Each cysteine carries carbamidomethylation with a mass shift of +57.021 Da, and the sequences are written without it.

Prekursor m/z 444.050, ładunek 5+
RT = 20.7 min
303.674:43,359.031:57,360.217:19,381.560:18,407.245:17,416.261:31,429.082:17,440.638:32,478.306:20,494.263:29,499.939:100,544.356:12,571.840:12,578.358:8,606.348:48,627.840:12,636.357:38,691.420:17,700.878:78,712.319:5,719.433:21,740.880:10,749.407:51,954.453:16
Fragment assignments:
416.261  y3 +QLR
544.356  y4 +K
571.840  y9^2
381.560  y9^3
636.357  y10^2 +E
700.878  y11^2 +E
749.407  y12^2 +P
499.939  y12^3
606.348  b5
303.674  b5^2
719.433  b6 +L
360.217  b6^2
627.840  y10-NH3^2
Candidates, best first:
#1 LRHAQLPEEARELEKQLR [90%]
Chemical formula: C95H162N32O29
Calculated monoisotopic mass: 2215.2185 Da
Intensity explained: 68%
Bond coverage: 7 of 17
Measured neutral mass: 2215.214 Da
Residues the ladder does not order: L1-Q5, A10-E14, Q16-R18

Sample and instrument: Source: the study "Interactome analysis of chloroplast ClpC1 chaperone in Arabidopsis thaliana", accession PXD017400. The sample was prepared from Arabidopsis thaliana. Experimental condition: material: rosette leaf, StrepTactin affinity eluate. Enzymatic digestion was performed using trypsin. Recorded on Q Exactive.